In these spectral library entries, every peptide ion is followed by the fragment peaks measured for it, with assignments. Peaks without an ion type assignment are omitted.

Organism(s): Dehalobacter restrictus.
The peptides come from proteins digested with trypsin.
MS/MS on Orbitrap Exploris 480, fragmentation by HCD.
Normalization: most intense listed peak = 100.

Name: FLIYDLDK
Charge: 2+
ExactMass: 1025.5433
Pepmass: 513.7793
|Ion m/z|RelativeIntensity|label|
|:-:|:-:|:-:|
|120.081|100|immonium F|
|129.102|11|y1-H2O|
|130.086|5|y1-NH3|
|136.076|19|immonium Y|
|147.113|11|y1|
|199.181|5|internal LI-CO|
|201.123|3|internal DL-CO|
|227.176|3|internal LI|
|229.119|2|internal DL|
|233.165|46|a2|
|244.130|2|y2-H2O|
|249.160|5|internal IY-CO|
|261.160|14|b2|
|262.140|12|y2|
|277.155|4|internal IY|
|279.098|5|internal YD|
|375.224|13|y3|
|392.182|18|internal IYD|
|490.251|13|y4|
|505.265|3|parent-NH3++|
|507.209|5|internal YDLD|
|653.314|26|y5|
|766.398|33|y6|
|879.481|7|y7|
END
ID confidence: 0.99

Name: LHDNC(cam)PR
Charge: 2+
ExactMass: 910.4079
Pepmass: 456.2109
|Ion m/z|RelativeIntensity|label|
|:-:|:-:|:-:|
|110.071|67|immonium H|
|112.087|3|immonium R-NH3|
|133.043|2|immonium C(cam)|
|158.093|4|y1-NH3|
|175.119|9|y1|
|223.156|28|a2|
|251.151|36|b2|
|253.094|10|internal HD|
|255.146|12|y2-NH3|
|272.172|7|y2|
|348.166|2|b3-H2O|
|366.177|3|b3|
|390.108|1|internal DNC(cam)|
|390.665|4|y6-H2O++|
|391.159|3|y6-NH3++|
|399.669|100|y6++|
|415.175|2|y3-NH3|
|432.202|4|y3|
|527.167|2|internal HDNC(cam)|
|529.217|2|y4-NH3|
|546.245|44|y4|
|643.260|1|y5-H2O|
|644.245|5|y5-NH3|
|661.272|99|y5|
|798.331|10|y6|
END
ID confidence: 0.99

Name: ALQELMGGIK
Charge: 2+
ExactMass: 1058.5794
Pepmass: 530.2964
|Ion m/z|RelativeIntensity|label|
|:-:|:-:|:-:|
|129.102|80|y1-H2O|
|130.086|42|y1-NH3|
|147.113|74|y1|
|157.134|100|a2|
|185.129|34|b2|
|243.171|24|y2-NH3|
|260.197|63|y2|
|374.240|26|y4|
|429.231|19|y8-H2O++|
|438.235|30|y8++|
|505.281|22|y5|
|618.364|17|y6|
|747.408|29|y7|
|858.439|22|y8-NH3|
|875.463|48|y8|
END
ID confidence: 0.99

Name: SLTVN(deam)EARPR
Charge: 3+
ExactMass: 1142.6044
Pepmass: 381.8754
|Ion m/z|RelativeIntensity|label|
|:-:|:-:|:-:|
|112.087|2|immonium R-NH3|
|173.128|100|a2|
|175.119|4|y1|
|183.113|2|b2-H2O|
|201.123|13|b2|
|245.077|1|internal N(deam)E|
|250.159|16|y4++|
|272.172|7|y2|
|305.675|3|y5-H2O++|
|306.170|1|y5-NH3++|
|314.680|34|y5++|
|363.679|3|y6-NH3++|
|372.193|39|y6++|
|411.246|1|y3-NH3|
|421.728|15|y7++|
|463.247|1|y8-H2O++|
|472.252|38|y8++|
|482.283|3|y4-NH3|
|499.309|3|y4|
|519.789|2|y9-H2O++|
|528.794|1|y9++|
|611.326|2|y5-NH3|
|628.350|2|y5|
|725.367|5|y6-H2O|
|726.353|11|y6-NH3|
|743.379|11|y6|
END
ID confidence: 0.99

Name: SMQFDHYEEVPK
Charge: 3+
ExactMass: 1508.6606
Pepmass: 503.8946
|Ion m/z|RelativeIntensity|label|
|:-:|:-:|:-:|
|110.071|55|immonium H|
|129.102|44|y1-H2O|
|130.086|13|y1-NH3|
|136.076|57|immonium Y|
|147.113|37|y1|
|191.085|73|a2|
|219.080|11|b2|
|226.155|22|y2-H2O|
|244.166|100|y2|
|451.227|20|y7++|
|582.271|12|y9++|
|637.295|14|y10-H2O++|
|637.791|29|y10-NH3++|
|764.382|11|y6|
END
ID confidence: 0.99